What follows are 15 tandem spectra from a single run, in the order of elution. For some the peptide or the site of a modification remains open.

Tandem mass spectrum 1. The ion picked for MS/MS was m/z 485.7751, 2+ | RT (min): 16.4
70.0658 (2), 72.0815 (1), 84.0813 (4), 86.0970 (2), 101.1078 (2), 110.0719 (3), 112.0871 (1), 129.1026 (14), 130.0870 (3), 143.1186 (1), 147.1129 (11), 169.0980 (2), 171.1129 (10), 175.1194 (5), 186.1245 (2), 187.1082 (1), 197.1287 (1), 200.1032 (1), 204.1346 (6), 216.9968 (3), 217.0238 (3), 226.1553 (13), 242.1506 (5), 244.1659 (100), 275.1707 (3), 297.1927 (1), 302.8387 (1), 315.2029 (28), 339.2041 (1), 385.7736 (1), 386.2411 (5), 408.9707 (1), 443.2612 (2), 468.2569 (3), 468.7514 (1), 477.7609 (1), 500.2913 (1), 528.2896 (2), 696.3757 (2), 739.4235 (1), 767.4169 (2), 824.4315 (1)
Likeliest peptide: GQRSVPAAGK 90%
Formula: C40H71N15O13
Calculated mass: 969.5356 Da
Explained intensity: 24%
Taxon: Mus musculus
Neutral mass: 969.536 Da
What each peak is:
P immonium: 70.0658
V immonium: 72.0815
K-17 immonium: 84.0813
K immonium: 101.1078
R-17 immonium: 112.0871
y1-18: 129.1026
y1-17: 130.0870
y1: 147.1129
y2-18: 186.1245
y2-17: 187.1082
y2: 204.1346
y3: 275.1707
y5: 443.2612
a5: 500.2913
b5: 528.2896
b7: 696.3757
a8: 739.4235
b8: 767.4169
b9: 824.4315

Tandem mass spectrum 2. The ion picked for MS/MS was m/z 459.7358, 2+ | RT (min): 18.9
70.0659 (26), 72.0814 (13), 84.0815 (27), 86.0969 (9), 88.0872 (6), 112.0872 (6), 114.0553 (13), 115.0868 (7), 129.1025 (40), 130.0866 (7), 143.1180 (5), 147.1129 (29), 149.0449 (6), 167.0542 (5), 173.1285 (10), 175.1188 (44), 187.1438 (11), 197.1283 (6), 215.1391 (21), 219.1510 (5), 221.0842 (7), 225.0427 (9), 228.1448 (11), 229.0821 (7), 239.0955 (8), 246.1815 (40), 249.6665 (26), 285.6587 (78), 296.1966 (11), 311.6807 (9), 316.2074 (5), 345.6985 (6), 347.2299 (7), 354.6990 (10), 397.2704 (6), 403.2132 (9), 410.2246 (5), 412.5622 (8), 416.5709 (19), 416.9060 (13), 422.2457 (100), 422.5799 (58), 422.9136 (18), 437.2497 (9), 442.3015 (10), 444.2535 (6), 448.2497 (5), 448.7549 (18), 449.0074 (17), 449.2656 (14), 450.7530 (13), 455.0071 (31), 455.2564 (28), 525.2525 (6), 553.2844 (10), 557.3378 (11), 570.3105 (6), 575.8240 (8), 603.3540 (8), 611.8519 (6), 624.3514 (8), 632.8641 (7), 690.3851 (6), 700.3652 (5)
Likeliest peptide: [+42.0106]-ADSSGRVGK 90%
Formula: C36H63N13O15
Calculated mass: 917.4567 Da
Explained intensity: 17%
Taxon: Mus musculus
Neutral mass: 917.457 Da
What each peak is:
V immonium: 72.0814
K-17 immonium: 84.0815
R-17 immonium: 112.0872
b1: 114.0553
y1-18: 129.1025
y1-17: 130.0866
y1: 147.1129
b2: 229.0821
y7^2+: 345.6985
y8^2+: 403.2132
y6: 603.3540
y7: 690.3851

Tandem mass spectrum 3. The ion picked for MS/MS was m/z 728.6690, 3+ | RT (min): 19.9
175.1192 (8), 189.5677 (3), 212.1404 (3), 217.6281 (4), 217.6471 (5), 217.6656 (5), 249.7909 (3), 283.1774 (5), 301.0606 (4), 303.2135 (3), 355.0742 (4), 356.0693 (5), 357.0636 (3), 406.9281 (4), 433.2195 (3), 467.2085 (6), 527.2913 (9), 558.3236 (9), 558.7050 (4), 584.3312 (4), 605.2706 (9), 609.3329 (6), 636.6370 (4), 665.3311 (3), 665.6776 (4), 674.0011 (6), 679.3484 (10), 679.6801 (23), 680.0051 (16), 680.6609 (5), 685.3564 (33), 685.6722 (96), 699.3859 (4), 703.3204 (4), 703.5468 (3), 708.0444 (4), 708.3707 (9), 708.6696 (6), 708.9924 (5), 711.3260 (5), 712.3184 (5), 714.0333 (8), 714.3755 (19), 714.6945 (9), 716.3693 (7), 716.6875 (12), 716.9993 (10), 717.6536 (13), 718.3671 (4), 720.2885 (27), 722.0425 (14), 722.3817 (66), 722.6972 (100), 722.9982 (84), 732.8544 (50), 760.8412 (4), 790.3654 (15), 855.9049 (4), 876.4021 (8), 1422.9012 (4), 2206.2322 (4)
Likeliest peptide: EFRGDDGRGGGSGGTNHPSAPR 90%
Formula: C87H134N34O33
Calculated mass: 2182.9853 Da
Explained intensity: 27%
Taxon: Mus musculus
Neutral mass: 2182.985 Da
What each peak is:
y1: 175.1192
b3: 433.2195
b8^2+: 467.2085
y5: 527.2913
b5: 605.2706
b6: 720.2885
p-17^3+: 722.9982
y16^2+: 732.8544
b16^2+: 760.8412
y17^2+: 790.3654
y19^2+: 876.4021

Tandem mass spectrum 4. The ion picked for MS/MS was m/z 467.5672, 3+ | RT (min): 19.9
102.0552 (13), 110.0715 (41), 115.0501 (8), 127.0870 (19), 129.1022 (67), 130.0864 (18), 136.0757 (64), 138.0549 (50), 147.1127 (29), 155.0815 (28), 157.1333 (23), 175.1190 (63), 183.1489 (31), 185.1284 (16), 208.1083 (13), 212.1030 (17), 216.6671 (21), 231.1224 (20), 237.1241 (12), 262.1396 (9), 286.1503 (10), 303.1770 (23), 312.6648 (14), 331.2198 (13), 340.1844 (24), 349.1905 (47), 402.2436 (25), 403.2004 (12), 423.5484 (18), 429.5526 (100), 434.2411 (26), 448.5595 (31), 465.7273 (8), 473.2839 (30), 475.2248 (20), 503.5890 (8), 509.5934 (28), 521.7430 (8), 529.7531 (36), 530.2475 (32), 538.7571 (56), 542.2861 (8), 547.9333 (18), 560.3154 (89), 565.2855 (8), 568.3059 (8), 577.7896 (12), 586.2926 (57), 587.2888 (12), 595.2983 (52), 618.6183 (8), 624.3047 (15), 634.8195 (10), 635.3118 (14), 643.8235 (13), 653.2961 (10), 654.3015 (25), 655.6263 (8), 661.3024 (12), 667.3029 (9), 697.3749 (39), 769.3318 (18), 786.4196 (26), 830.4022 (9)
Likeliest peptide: GGPLEESERDRR 90%
Formula: C55H93N21O22
Calculated mass: 1399.6804 Da
Explained intensity: 34%
Taxon: Mus musculus
Neutral mass: 1399.680 Da
What each peak is:
E immonium: 102.0552
b2: 115.0501
y1: 175.1190
b3: 212.1030
y2: 331.2198
internal PLE: 340.1844
y10^3+: 429.5526
y11^3+: 448.5595
y7-17^2+: 465.7273
y8-18^2+: 529.7531
y8-17^2+: 530.2475
y8^2+: 538.7571
y9-18^2+: 586.2926
y9^2+: 595.2983
y10-18^2+: 634.8195
y10-17^2+: 635.3118
y10^2+: 643.8235
Probable co-eluting peptide: IAM[+15.9949]ENDDGRTEEEKHSAVQR/5 at m/z 467.02, with b2 185.1284, y2 303.1770, y3 402.2436, y4 473.2839, y5 560.3154, y6 697.3749

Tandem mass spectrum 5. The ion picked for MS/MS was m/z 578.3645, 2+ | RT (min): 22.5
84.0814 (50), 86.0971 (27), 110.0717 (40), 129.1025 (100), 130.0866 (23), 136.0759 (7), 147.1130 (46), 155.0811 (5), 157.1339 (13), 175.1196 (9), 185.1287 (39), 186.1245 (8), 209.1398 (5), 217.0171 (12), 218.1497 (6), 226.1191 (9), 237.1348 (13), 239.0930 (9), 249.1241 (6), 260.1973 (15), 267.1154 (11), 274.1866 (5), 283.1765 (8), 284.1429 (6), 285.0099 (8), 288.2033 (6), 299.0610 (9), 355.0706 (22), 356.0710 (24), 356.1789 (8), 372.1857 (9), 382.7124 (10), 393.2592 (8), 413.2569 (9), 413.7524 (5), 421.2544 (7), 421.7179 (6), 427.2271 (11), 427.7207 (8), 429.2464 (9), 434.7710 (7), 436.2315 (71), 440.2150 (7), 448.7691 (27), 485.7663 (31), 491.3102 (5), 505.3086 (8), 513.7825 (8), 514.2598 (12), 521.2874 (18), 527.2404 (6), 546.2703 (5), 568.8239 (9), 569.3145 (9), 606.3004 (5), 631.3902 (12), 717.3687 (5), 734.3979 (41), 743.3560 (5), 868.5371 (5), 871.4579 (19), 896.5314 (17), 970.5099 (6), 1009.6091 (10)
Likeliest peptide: KVREIQAAIK 90%
Formula: C51H94N16O14
Calculated mass: 1154.7135 Da
Explained intensity: 33%
Taxon: Mus musculus
Neutral mass: 1154.714 Da
What each peak is:
K-17 immonium: 84.0814
L/I immonium: 86.0971
y1-18: 129.1025
y1-17: 130.0866
y1: 147.1130
y2: 260.1973
b8^2+: 448.7691
b9^2+: 505.3086
a8: 868.5371
b8: 896.5314
b9: 1009.6091

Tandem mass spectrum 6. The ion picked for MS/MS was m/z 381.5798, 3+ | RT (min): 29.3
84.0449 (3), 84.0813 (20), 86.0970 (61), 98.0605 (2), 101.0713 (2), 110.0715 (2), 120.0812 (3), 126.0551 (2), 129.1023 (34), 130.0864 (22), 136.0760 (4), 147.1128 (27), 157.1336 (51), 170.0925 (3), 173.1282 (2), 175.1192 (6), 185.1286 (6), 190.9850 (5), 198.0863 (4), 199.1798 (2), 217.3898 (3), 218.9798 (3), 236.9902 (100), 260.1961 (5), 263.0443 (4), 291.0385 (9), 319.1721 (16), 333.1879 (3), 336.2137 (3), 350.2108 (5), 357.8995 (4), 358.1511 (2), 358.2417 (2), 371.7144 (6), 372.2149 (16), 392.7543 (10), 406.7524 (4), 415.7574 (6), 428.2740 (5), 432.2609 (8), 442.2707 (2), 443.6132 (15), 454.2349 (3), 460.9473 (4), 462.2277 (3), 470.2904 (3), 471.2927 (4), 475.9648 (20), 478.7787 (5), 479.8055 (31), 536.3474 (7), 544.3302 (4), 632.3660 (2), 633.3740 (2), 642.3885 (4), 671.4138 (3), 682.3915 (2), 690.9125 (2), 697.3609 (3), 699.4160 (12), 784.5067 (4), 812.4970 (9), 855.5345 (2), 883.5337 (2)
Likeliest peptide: AIKDRVSLIK 99%
Formula: C51H95N15O14
Calculated mass: 1141.7183 Da
Explained intensity: 48%
Taxon: Mus musculus
Neutral mass: 1141.718 Da
What each peak is:
K-17 immonium: 84.0813
L/I immonium: 86.0970
y1-18: 129.1023
y1-17: 130.0864
y1: 147.1128
a2: 157.1336
b2: 185.1286
y2: 260.1961
y9^3+: 357.8995
y6^2+: 358.2417
y7-18^2+: 406.7524
y7^2+: 415.7574
b8^2+: 442.2707
y8-17^2+: 471.2927
y8^2+: 479.8055
y9^2+: 536.3474
y7-18: 812.4970
a8: 855.5345
b8: 883.5337

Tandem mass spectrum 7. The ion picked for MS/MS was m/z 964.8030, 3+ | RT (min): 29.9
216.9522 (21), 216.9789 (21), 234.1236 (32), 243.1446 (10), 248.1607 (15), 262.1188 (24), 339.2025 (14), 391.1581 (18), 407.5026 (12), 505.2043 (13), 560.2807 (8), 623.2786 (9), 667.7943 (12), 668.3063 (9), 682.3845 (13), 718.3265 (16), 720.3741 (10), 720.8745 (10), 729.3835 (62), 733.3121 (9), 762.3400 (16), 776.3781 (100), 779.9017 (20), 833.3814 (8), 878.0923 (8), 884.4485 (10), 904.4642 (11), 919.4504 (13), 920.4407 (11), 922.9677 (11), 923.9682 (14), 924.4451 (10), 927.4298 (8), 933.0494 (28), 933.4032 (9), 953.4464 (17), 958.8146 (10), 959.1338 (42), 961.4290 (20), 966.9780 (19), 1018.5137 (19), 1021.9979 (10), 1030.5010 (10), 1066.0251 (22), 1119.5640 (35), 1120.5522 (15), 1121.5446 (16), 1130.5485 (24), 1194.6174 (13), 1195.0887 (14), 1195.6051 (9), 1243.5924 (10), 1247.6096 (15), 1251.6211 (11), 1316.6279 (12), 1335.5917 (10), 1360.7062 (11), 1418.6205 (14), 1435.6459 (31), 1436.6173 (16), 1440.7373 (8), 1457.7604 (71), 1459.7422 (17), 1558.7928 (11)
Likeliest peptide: NFENKEAQSSQATPLQTNKPGSSEATK 99%
Formula: C120H194N36O47
Calculated mass: 2891.3897 Da
Explained intensity: 72%
Taxon: Mus musculus
Neutral mass: 2891.387 Da
What each peak is:
a2: 234.1236
internal NK: 243.1446
y2: 248.1607
b2: 262.1188
internal PLQ: 339.2025
b3: 391.1581
b4: 505.2043
y11^2+: 560.2807
b11-18^2+: 623.2786
b12^2+: 667.7943
internal PLQTNK: 682.3845
b13^2+: 718.3265
y14-18^2+: 720.3741
y14-17^2+: 720.8745
y14^2+: 729.3835
b6: 762.3400
y8: 776.3781
y15^2+: 779.9017
b7: 833.3814
y9: 904.4642
y18^2+: 922.9677
p-18^3+: 958.8146
p-17^3+: 959.1338
b8: 961.4290
y10: 1018.5137
y20-17^2+: 1021.9979
y20^2+: 1030.5010
y21^2+: 1066.0251
y11: 1119.5640
y22-18^2+: 1121.5446
y22^2+: 1130.5485
y23^2+: 1194.6174
y12: 1247.6096
y24^2+: 1251.6211
y13: 1360.7062
b13-17: 1418.6205
b13: 1435.6459
y14-17: 1440.7373
y14: 1457.7604
y15: 1558.7928

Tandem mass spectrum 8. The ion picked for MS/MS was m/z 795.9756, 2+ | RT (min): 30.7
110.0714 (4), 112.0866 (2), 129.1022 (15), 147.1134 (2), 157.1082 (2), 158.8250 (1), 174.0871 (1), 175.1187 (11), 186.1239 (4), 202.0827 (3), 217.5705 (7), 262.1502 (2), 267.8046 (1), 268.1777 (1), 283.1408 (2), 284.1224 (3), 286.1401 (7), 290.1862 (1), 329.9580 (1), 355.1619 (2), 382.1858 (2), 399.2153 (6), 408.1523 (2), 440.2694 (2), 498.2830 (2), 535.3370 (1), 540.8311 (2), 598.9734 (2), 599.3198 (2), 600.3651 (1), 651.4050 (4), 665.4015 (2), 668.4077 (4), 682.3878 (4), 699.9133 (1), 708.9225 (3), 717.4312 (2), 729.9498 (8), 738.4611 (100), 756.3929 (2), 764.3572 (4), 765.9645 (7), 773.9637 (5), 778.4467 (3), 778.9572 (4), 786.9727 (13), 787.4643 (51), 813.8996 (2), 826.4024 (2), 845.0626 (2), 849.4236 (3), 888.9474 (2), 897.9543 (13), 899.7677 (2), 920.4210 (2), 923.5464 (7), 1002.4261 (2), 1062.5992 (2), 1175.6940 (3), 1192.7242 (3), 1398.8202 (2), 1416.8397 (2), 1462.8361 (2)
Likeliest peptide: DGLIIRKPVTVHSR 99%
Formula: C70H123N23O19
Calculated mass: 1589.9366 Da
Explained intensity: 67%
Taxon: Mus musculus
Neutral mass: 1589.937 Da
What each peak is:
H immonium: 110.0714
R-17 immonium: 112.0866
y1-18: 157.1082
y1: 175.1187
y2: 262.1502
b3: 286.1401
y3-17: 382.1858
y3: 399.2153
y4: 498.2830
y5: 599.3198
b12^2+: 665.4015
b6: 668.4077
b13-18^2+: 699.9133
b13^2+: 708.9225
y13-17^2+: 729.9498
y13^2+: 738.4611
p-18^2+: 786.9727
p-17^2+: 787.4643
y8: 923.5464
y9-17: 1062.5992
b11-17: 1175.6940
b11: 1192.7242
b13-18: 1398.8202
b13: 1416.8397

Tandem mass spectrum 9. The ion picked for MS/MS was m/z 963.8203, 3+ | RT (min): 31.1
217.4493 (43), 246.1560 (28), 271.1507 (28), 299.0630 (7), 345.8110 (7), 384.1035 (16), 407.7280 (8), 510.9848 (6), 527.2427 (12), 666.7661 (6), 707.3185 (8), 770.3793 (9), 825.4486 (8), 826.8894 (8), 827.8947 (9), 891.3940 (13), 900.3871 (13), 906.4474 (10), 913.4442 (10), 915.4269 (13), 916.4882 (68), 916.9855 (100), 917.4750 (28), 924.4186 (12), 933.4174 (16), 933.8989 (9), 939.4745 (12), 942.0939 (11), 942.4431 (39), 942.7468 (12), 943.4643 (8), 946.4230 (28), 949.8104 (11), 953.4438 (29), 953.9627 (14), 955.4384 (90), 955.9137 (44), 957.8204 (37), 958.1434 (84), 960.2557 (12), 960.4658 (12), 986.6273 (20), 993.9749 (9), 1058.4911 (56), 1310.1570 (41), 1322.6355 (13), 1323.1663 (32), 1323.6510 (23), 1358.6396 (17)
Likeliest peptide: GGRPGLSSLPPRGPHHLDNSSPGPGSEAR 60%
Neutral mass: 2888.439 Da
What each peak is:
y2: 246.1560
b3: 271.1507
y8: 770.3793
b9: 825.4486
b18^2+: 916.4882
b18^2+ isotope: 916.9855
p-18^3+: 957.8204
p-17^3+: 958.1434
y11: 1058.4911
y26^2+: 1310.1570
b27^2+: 1322.6355

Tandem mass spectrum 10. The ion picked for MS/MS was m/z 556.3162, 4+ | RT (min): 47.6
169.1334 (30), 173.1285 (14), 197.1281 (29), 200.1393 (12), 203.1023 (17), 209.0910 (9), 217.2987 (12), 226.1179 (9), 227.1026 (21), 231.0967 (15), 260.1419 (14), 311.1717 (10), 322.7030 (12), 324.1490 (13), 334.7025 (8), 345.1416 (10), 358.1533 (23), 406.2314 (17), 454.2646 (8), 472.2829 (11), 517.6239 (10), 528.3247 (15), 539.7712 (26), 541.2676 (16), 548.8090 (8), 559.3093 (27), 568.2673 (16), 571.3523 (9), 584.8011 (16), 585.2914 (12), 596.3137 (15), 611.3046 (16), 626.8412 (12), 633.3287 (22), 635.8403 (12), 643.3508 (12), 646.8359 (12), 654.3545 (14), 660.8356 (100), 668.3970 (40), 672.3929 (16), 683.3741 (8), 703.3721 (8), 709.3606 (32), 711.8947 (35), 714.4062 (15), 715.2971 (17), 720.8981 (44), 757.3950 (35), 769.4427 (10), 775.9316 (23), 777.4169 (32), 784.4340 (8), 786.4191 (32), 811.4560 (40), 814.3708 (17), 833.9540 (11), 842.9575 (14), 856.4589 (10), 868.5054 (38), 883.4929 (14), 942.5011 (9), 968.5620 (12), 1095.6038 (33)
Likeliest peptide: TVKETIPVMKPTQTPPEVVK 90%
Formula: C100H172N24O30S
Calculated mass: 2221.2392 Da
Explained intensity: 19%
Taxon: Mus musculus
Neutral mass: 2221.236 Da
What each peak is:
y3^2+: 173.1285
y6^2+: 334.7025
y14^3+: 517.6239
b5: 559.3093
y5: 571.3523
y6: 668.3970
b6: 672.3929
b7: 769.4427
y14^2+: 775.9316
b8: 868.5054
y10: 1095.6038
Probable co-eluting peptide: HWPFM[+15.9949]VVNDAGRPK/3 at m/z 557.28, with y5 528.3247, b4 568.2673, y6 643.3508, b5 715.2971, y7 757.3950, b6 814.3708, y8 856.4589

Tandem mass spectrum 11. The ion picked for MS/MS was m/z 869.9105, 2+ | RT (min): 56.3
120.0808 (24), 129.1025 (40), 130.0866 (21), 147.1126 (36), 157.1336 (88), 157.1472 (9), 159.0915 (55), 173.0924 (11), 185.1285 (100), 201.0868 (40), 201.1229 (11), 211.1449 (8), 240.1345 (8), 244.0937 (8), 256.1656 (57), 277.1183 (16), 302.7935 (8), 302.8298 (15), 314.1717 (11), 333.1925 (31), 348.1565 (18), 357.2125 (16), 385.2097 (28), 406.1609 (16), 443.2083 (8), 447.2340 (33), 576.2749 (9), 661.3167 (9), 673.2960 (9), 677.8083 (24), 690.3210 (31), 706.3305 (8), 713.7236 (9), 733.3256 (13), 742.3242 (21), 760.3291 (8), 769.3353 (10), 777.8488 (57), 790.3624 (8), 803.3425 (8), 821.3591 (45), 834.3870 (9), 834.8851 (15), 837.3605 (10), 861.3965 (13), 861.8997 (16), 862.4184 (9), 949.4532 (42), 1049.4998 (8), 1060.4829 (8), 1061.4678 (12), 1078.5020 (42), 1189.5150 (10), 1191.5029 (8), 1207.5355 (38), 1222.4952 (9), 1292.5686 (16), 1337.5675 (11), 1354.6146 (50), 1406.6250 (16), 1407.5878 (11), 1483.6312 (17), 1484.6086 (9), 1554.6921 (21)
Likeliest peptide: ALAEFEEKMNENWK 99%
Formula: C77H115N19O25S
Calculated mass: 1737.8032 Da
Explained intensity: 89%
Taxon: Mus musculus
Neutral mass: 1737.806 Da
What each peak is:
F immonium: 120.0808
y1-18: 129.1025
y1-17: 130.0866
y1: 147.1126
a2: 157.1336
W immonium: 159.0915
internal AE-28: 173.0924
b2: 185.1285
internal AE: 201.0868
internal NE: 244.0937
b3: 256.1656
internal EF: 277.1183
internal LAE: 314.1717
y2: 333.1925
internal AEF: 348.1565
a4: 357.2125
b4: 385.2097
internal EFE: 406.1609
y3: 447.2340
y4: 576.2749
b6: 661.3167
y5-17: 673.2960
y10^2+: 677.8083
y5: 690.3210
y11-18^2+: 733.3256
y11^2+: 742.3242
y12-17^2+: 769.3353
y12^2+: 777.8488
b7: 790.3624
y6-18: 803.3425
y6: 821.3591
y13^2+: 834.3870
y13^2+ isotope: 834.8851
p-17^2+: 861.3965
p-17^2+ isotope: 861.8997
y7: 949.4532
b9: 1049.4998
y8-18: 1060.4829
y8-17: 1061.4678
y8: 1078.5020
y9-18: 1189.5150
y9: 1207.5355
b11: 1292.5686
y10-17: 1337.5675
y10: 1354.6146
b12: 1406.6250
y11: 1483.6312
y12: 1554.6921

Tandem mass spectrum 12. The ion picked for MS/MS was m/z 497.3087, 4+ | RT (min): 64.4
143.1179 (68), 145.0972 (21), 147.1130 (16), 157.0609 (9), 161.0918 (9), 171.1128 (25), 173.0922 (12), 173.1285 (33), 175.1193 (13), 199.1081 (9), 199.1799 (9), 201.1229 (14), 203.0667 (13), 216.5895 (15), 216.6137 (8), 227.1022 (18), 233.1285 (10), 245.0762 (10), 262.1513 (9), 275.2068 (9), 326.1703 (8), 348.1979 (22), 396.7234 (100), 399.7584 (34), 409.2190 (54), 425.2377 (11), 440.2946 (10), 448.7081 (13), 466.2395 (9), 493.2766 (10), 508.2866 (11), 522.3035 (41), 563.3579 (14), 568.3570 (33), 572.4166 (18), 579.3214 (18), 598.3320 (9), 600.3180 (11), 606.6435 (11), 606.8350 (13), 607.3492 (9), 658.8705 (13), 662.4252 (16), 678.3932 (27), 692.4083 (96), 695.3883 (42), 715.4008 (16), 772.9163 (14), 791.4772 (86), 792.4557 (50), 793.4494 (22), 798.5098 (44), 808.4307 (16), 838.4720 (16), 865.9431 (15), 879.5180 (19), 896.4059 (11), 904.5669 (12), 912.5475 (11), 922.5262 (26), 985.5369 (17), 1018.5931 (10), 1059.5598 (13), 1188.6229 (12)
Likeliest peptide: AVASVAHLVILNPEVVVKK 90%
Formula: C92H160N24O24
Calculated mass: 1985.2037 Da
Explained intensity: 16%
Taxon: Mus musculus
Neutral mass: 1985.206 Da
What each peak is:
a2: 143.1179
y1: 147.1130
b2: 171.1128
y2: 275.2068
y7^2+: 399.7584
y5: 572.4166
y7: 798.5098
y8: 912.5475

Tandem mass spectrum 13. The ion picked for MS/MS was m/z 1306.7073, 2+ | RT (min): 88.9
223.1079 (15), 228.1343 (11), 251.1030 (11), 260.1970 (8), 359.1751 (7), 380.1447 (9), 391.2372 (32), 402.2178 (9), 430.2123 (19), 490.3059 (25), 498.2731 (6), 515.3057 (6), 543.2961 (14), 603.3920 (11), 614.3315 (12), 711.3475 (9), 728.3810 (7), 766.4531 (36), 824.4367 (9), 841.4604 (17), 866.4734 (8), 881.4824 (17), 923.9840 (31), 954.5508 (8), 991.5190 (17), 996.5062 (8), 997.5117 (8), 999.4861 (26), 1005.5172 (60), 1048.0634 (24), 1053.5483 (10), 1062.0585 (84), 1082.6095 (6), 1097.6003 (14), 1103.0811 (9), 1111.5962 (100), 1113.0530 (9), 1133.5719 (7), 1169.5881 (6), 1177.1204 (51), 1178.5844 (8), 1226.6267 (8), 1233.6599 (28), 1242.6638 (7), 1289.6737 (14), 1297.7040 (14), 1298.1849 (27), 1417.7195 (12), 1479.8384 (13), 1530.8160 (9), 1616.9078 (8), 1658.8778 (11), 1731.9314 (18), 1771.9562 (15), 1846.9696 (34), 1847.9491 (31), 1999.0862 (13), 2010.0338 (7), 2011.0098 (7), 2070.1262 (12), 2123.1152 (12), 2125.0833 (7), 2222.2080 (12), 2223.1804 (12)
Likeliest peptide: AGVMALANLLQIQRHDDYLVMLK 99%
Formula: C116H194N32O32S2
Calculated mass: 2611.3978 Da
Explained intensity: 83%
Taxon: Mus musculus
Neutral mass: 2611.400 Da
What each peak is:
b3: 228.1343
y2: 260.1970
b4: 359.1751
y3: 391.2372
a5: 402.2178
b5: 430.2123
y4: 490.3059
a6: 515.3057
b6: 543.2961
y5: 603.3920
b7: 614.3315
b8-17: 711.3475
b8: 728.3810
y6: 766.4531
b9-17: 824.4367
b9: 841.4604
b16^2+: 866.4734
y7: 881.4824
b17^2+: 923.9840
b10: 954.5508
y16-17^2+: 991.5190
y8: 996.5062
y8 isotope: 997.5117
b18^2+: 1005.5172
b19-17^2+: 1053.5483
b19^2+: 1062.0585
b11: 1082.6095
b20-17^2+: 1103.0811
b20^2+: 1111.5962
y9: 1133.5719
b21^2+: 1177.1204
b22^2+: 1233.6599
y21^2+: 1242.6638
y10: 1289.6737
p-18^2+: 1297.7040
p-17^2+: 1298.1849
y11: 1417.7195
b14: 1479.8384
y12: 1530.8160
b15: 1616.9078
y13: 1658.8778
b16: 1731.9314
y14: 1771.9562
b17: 1846.9696
y16: 1999.0862
b18: 2010.0338
y17: 2070.1262
b19: 2123.1152
b20: 2222.2080

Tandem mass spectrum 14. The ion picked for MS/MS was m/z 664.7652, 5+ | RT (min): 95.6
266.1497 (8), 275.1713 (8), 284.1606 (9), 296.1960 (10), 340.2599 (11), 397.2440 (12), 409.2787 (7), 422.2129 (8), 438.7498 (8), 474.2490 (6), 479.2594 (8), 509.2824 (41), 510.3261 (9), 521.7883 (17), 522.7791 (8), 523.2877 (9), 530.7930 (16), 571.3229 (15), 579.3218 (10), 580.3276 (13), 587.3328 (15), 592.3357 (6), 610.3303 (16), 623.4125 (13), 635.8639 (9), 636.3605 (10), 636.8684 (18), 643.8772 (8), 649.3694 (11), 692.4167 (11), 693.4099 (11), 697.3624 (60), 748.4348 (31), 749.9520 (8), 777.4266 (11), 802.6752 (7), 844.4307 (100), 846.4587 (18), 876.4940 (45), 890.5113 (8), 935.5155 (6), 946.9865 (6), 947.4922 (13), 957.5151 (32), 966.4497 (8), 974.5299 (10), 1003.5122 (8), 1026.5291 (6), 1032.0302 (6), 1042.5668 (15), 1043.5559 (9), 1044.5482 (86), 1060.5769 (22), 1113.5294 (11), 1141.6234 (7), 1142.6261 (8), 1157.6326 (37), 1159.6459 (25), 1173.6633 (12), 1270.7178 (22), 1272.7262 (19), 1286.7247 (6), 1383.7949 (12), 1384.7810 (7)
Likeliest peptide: IDLGVHVDGFIANVAHTFVIGVAQGTQVTGRK 60%
Neutral mass: 3318.790 Da
What each peak is:
y9-17^2+: 479.2594
y10^2+: 523.2877
y12-18^2+: 592.3357
b12-18^2+: 610.3303
y13-17^2+: 649.3694
y18^2+: 935.5155
y9-17: 957.5151
y9: 974.5299
b19^2+: 1003.5122

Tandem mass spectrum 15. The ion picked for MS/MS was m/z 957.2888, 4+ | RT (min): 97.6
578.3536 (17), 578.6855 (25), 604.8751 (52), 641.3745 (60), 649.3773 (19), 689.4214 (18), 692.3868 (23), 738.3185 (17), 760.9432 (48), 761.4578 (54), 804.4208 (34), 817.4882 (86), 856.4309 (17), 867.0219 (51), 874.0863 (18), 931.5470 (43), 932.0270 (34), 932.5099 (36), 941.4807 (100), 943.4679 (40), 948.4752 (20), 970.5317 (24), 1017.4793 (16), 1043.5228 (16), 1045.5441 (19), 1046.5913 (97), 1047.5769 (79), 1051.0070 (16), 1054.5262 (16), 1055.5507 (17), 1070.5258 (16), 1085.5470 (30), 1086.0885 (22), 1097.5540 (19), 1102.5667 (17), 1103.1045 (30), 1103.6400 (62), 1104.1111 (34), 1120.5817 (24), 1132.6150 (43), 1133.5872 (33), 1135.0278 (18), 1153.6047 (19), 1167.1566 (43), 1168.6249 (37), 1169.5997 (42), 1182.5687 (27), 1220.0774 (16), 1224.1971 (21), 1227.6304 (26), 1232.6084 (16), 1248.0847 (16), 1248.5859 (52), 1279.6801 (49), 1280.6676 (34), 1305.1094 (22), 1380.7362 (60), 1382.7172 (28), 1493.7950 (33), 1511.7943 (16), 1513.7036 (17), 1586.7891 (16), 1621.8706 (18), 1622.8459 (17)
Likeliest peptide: RILRSNEIILPASGLVETELQLTFSLQYPHFLK 90%
Formula: C177H285N45O49
Calculated mass: 3825.1193 Da
Explained intensity: 37%
Taxon: Mus musculus
Neutral mass: 3825.126 Da
What each peak is:
b16^3+: 578.3536
b16^3+ isotope: 578.6855
b10^2+: 604.8751
y5: 641.3745
b14^2+: 760.9432
b15^2+: 817.4882
b16^2+: 867.0219
b17^2+: 931.5470
y7: 932.5099
b19^2+: 1046.5913
y9: 1132.6150
y19^2+: 1153.6047
b21^2+: 1167.1566
y10: 1279.6801
y11: 1380.7362
y12: 1493.7950
y13: 1621.8706

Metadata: Organism of origin: Mus musculus. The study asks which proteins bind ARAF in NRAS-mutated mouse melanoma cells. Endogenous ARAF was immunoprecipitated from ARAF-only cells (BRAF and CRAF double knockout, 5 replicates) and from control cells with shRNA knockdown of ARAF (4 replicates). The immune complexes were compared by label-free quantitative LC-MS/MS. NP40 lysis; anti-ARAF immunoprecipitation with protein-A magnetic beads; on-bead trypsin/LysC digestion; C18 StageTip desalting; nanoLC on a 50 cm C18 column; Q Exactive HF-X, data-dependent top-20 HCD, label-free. Conditions of this sample: strain: NRAS-mutated mouse melanoma cells; material: cultured melanoma cells; medium: HAM F-12 with 10% fetal bovine serum; extract: anti-ARAF immunoprecipitation, on-bead tryptic digest. Digested with trypsin. Instrument = Q Exactive HF-X; fragmentation = HCD.